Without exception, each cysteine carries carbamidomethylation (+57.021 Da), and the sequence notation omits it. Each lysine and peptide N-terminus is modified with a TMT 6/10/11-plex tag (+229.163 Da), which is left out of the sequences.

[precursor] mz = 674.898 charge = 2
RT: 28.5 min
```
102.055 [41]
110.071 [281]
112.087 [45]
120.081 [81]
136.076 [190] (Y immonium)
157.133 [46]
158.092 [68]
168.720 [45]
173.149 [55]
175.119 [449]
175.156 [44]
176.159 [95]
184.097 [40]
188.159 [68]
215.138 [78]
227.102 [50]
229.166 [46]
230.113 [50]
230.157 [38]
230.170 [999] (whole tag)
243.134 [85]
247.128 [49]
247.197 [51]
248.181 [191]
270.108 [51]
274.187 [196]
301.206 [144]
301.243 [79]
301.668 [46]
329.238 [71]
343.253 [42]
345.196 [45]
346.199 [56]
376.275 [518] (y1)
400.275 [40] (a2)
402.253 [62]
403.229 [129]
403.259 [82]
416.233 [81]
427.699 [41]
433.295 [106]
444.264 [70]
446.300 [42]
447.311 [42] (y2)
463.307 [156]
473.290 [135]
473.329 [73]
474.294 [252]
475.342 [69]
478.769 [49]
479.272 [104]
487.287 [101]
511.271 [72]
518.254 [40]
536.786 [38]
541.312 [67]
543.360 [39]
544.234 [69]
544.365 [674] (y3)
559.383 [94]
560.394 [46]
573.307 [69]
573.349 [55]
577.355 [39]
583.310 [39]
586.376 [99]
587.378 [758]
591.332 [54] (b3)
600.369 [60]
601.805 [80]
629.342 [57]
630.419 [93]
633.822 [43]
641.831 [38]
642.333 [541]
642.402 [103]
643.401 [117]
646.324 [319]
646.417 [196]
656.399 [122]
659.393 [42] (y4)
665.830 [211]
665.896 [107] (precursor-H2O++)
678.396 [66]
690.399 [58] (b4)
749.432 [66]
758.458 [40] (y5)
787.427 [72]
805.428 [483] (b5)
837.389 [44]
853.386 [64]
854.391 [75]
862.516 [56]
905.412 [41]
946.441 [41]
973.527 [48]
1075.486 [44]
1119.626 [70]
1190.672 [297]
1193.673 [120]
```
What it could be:
#1 PTYVDPAK (98%)
Modified residues: only the fixed ones; Molecular formula: C57[13C]8H103N11[15N]2O17; Intensity explained: 27%; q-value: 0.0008; Protein: Adenylyl-sulfate reductase subunit beta (aprB, A0A6P1ZM66); Observed mass: 1347.781 Da; Stretches of unproven order: P1-Y3

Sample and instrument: The sample originates from Oceanidesulfovibrio marinus. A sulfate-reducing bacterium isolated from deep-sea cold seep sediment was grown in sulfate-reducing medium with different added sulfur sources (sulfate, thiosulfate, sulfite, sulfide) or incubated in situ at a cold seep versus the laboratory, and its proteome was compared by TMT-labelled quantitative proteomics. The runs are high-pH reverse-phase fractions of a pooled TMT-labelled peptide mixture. Sample details: run type: fraction series; strain: CS1; material: cells. Proteins were cut into peptides with trypsin. Precursors were fragmented using HCD; instrument: Q Exactive Plus.